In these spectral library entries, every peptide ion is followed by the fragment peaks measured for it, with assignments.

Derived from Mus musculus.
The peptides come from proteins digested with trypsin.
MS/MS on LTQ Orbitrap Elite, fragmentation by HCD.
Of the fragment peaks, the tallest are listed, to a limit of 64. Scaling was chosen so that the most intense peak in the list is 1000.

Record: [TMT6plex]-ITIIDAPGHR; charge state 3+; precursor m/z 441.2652
> 110.072|233 = imm H
> 112.086|26 = imm R-NH3
> 114.103|27
> 120.080|73
> 136.075|54
> 141.102|33
> 155.093|36
> 158.092|80 = y1-NH3
> 159.077|39
> 175.119|446 = y1
> 175.157|34
> 178.217|300
> 187.144|28
> 195.088|134 = internal-GH
> 201.122|29 = internal-ID-CO
> 229.118|73 = internal-ID
> 230.170|440 = whole tag
> 233.629|201 = y4 2+
> 252.144|60
> 264.146|31
> 274.129|53
> 277.141|34
> 292.140|73 = internal-PGH
> 295.151|90 = y2-NH3
> 309.167|88
> 312.177|100 = y2
> 315.261|234 = a1
> 316.260|28
> 323.112|26
> 329.958|29
> 334.162|31
> 343.254|426 = b1
> 352.173|79 = y3-NH3
> 369.200|310 = y3
> 376.275|85
> 392.576|27
> 400.268|146
> 406.219|40
> 416.306|67 = a2
> 426.291|205 = b2-H2O
> 443.310|28
> 444.302|1000 = b2
> 449.225|141 = y4-NH3
> 450.220|26
> 466.252|487 = y4
> 502.282|91
> 503.283|107
> 513.362|111
> 519.279|58
> 520.260|39 = y5-NH3
> 529.390|198 = a3
> 537.290|299 = y5
> 539.378|133 = b3-H2O
> 557.386|540 = b3
> 588.377|45
> 616.371|31
> 652.321|206 = y6
> 653.314|53
> 670.468|76 = b4
> 689.949|27
> 785.502|265 = b5
> 960.019|29
> 981.657|31
> 1292.856|26
Posterior probability: 0.99